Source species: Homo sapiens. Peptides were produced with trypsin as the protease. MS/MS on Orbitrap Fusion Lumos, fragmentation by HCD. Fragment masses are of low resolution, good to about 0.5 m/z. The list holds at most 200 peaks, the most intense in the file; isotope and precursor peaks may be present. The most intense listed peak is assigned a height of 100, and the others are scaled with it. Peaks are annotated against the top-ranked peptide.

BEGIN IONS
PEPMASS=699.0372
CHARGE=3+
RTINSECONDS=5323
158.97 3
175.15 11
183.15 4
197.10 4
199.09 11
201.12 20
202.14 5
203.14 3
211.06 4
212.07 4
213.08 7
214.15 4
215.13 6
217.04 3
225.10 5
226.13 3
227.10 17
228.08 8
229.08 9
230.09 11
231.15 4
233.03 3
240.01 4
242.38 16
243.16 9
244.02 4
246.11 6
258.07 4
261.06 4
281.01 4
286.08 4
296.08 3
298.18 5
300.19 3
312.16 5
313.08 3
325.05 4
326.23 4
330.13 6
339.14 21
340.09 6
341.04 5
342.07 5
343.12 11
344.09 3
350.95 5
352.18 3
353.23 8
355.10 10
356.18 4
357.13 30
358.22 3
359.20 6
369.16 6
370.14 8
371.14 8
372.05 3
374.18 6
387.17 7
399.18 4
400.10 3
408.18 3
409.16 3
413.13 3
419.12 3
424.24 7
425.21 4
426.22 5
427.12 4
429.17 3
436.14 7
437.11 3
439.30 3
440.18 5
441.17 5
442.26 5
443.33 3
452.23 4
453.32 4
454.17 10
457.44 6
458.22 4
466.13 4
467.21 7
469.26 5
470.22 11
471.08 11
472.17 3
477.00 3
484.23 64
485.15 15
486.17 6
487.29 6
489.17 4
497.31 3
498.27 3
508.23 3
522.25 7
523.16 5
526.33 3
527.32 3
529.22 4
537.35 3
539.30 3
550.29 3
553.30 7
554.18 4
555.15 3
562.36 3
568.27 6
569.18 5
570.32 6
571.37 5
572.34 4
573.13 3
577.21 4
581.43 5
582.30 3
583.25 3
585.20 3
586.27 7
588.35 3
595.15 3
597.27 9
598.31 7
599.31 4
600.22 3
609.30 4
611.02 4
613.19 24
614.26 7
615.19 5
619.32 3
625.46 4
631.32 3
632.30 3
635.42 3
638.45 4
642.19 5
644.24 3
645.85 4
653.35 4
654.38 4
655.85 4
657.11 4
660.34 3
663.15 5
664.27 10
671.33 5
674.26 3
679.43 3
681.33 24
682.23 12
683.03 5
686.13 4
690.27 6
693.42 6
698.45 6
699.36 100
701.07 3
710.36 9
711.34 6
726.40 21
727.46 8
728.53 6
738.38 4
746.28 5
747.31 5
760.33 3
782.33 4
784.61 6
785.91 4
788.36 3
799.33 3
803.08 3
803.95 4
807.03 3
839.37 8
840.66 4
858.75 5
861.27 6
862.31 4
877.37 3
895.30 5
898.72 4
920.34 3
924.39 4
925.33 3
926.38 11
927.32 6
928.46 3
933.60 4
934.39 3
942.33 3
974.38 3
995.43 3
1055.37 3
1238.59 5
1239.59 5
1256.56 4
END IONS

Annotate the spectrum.
175.15 (y1 +R), 387.17 (y3 +PD), 613.19 (y5 +EP), 726.40 (y6 +L), 839.37 (y7 +L), 926.38 (y8 +S), 227.10 (b2 +LL), 355.10 (b3 +Q), 597.27 (b5 +EI), 710.36 (b6 +L), 369.16 (y3-H2O), 370.14 (y3-NH3), 199.09 (a2), 484.23 (y4 or b4), 614.26 (y5 iso1), 727.46 (y6 iso1), 927.32 (y8 iso1)

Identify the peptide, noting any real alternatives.
LLQEILENSESLLEPPDR
Chance of being right: 99%
Also possible: none